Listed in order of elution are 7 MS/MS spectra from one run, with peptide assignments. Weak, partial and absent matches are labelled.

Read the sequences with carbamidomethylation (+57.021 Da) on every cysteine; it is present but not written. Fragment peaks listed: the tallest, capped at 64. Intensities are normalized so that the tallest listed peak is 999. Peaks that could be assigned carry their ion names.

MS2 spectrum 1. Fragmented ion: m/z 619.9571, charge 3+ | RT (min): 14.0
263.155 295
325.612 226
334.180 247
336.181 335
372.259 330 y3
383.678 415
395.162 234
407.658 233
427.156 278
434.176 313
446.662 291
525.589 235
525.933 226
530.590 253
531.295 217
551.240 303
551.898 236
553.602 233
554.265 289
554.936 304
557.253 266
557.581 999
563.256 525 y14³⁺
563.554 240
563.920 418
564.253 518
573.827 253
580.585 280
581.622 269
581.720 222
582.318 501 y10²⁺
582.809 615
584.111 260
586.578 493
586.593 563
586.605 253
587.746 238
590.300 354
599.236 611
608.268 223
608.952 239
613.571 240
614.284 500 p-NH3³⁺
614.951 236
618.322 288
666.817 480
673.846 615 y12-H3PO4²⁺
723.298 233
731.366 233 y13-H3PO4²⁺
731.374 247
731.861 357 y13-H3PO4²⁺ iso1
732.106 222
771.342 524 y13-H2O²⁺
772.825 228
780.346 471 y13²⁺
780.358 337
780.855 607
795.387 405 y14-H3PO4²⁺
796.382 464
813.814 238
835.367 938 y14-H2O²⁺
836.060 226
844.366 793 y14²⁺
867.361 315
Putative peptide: GIQDNS[+79.9663]PQHSVENKPK (85%) / GIQDNSPQHS[+79.9663]VENKPK (5%)
Modifications: phosphorylation on S6 | Elemental formula: C74H121N24O30P | Cleavages seen: 4 of 15 | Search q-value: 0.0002 | Observed mass: 1856.849 Da

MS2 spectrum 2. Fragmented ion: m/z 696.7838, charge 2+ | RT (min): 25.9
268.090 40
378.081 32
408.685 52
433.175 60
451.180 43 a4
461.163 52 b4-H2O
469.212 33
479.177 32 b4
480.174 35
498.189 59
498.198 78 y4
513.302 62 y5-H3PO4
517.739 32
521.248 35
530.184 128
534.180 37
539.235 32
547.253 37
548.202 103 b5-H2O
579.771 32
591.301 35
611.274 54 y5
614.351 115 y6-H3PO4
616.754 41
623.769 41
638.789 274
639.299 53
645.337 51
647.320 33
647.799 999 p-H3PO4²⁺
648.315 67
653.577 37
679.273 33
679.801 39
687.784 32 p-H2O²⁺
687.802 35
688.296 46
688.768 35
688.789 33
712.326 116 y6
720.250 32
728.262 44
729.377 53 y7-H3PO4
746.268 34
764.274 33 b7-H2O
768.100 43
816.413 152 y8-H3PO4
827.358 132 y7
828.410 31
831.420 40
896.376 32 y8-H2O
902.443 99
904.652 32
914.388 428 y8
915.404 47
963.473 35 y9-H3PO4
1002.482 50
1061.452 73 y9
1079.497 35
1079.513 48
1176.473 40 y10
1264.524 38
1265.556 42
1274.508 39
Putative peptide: ESDFSDTLS[+79.9663]PSK (75%) / ESDFSDTLSPS[+79.9663]K (25%)
Observed mass: 1391.553 Da

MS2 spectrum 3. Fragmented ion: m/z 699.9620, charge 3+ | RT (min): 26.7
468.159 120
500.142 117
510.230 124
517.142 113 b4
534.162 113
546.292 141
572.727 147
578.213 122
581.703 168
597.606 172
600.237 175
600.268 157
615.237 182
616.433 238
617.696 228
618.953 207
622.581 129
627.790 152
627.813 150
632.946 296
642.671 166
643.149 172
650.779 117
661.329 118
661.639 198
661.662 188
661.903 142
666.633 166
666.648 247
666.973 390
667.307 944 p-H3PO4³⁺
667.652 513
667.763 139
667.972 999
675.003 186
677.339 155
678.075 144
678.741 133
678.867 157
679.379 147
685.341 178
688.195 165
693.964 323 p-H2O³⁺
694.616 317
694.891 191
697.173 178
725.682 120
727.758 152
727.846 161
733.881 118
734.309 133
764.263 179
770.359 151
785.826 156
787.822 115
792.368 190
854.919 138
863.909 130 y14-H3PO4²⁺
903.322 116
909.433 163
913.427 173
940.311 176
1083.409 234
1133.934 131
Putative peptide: DSAY[+79.9663]QS[+79.9663]ITHYRPVSASR (25%) / DSAY[+79.9663]QSITHYRPVS[+79.9663]ASR (10%) / DSAY[+79.9663]QSITHY[+79.9663]RPVSASR (5%) / DSAY[+79.9663]QSIT[+79.9663]HYRPVSASR (5%) / anything else (55%)
Observed mass: 2096.864 Da

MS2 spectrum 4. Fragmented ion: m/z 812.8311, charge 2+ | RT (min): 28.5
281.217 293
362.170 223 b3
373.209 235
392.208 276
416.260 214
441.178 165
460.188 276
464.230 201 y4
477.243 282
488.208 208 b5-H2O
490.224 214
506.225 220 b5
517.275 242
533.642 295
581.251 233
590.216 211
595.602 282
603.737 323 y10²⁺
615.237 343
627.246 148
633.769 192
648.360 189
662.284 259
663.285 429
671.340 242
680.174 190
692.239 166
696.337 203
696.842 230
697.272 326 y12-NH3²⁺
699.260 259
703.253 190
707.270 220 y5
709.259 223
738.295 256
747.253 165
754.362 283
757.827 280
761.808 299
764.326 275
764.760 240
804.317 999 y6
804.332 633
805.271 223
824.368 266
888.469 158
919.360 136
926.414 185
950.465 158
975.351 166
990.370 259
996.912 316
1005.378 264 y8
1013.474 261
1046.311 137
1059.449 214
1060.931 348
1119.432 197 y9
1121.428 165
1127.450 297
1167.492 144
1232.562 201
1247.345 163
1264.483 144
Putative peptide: DVFGSNSNPY[+79.9663]MGTR (98%)
Modifications: phosphorylation on Y10 | Elemental formula: C65H98N19O26PS | Cleavages seen: 7 of 13 | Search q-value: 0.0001 | Observed mass: 1623.648 Da

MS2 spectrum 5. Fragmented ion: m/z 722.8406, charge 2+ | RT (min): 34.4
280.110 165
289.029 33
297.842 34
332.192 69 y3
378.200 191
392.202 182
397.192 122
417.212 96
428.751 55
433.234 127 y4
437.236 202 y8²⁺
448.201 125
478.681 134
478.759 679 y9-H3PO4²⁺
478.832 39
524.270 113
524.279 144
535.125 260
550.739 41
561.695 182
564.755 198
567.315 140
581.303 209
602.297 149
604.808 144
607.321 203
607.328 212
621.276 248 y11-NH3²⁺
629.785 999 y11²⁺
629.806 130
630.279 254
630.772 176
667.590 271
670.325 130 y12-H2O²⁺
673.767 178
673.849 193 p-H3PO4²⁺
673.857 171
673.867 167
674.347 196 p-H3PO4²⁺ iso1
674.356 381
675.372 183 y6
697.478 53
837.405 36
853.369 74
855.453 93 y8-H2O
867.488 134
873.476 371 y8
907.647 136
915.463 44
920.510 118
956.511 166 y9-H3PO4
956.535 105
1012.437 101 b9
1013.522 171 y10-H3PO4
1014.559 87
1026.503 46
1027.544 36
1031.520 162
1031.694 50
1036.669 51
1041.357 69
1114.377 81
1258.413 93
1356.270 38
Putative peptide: SVFGT[+79.9663]PTLETANK (95%) / S[+79.9663]VFGTPTLETANK (5%)
Modifications: phosphorylation on T5 | Elemental formula: C60H98N15O24P | Cleavages seen: 5 of 12 | Observed mass: 1443.667 Da

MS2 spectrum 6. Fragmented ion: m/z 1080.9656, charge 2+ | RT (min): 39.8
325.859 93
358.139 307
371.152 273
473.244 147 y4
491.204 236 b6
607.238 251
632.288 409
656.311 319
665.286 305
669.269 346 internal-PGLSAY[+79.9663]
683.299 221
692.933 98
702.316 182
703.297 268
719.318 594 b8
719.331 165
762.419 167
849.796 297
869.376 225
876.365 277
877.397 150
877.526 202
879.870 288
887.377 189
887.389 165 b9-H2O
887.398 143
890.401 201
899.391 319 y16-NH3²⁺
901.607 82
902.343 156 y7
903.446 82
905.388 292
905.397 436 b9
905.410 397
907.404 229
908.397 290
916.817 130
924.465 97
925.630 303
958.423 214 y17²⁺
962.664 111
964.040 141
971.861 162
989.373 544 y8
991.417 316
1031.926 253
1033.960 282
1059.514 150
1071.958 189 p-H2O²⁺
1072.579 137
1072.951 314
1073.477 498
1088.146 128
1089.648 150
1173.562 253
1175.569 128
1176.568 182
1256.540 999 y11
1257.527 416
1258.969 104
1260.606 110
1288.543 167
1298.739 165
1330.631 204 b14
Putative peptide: SSATSGDIWPGLSAY[+79.9663]DNSPR (80%) / SSATSGDIWPGLSAYDNS[+79.9663]PR (10%)
Observed mass: 2159.917 Da

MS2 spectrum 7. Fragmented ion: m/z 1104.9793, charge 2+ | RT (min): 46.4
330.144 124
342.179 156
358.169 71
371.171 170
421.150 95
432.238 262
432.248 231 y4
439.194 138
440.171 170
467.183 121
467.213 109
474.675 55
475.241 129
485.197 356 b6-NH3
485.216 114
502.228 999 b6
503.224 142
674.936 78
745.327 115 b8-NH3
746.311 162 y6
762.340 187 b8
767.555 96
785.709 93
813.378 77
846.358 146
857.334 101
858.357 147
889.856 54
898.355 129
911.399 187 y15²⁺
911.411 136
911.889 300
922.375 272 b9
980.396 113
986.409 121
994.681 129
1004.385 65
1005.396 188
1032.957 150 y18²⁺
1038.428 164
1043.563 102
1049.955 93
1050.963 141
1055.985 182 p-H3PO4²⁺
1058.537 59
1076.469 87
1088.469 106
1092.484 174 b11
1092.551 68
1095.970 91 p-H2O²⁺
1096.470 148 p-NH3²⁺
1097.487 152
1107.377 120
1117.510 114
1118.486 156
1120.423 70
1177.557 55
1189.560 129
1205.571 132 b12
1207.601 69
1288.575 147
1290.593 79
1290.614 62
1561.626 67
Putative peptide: SGSGVNPYCGLIEEAY[+79.9663]GLDK (90%)
Modifications: phosphorylation on Y16 | Elemental formula: C92H142N23O36PS | Cleavages seen: 9 of 19 | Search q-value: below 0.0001 | Observed mass: 2207.944 Da

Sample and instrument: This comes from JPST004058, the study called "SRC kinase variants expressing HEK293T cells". The sample was sourced from Homo sapiens. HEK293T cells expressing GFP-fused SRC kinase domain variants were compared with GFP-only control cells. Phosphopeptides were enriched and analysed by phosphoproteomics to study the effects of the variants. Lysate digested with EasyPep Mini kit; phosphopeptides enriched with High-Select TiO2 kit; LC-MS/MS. Sample conditions: strain: HEK293T; material: cell lysate; extract: TiO2 phosphopeptide enrichment. Peptides were generated by digestion with trypsin.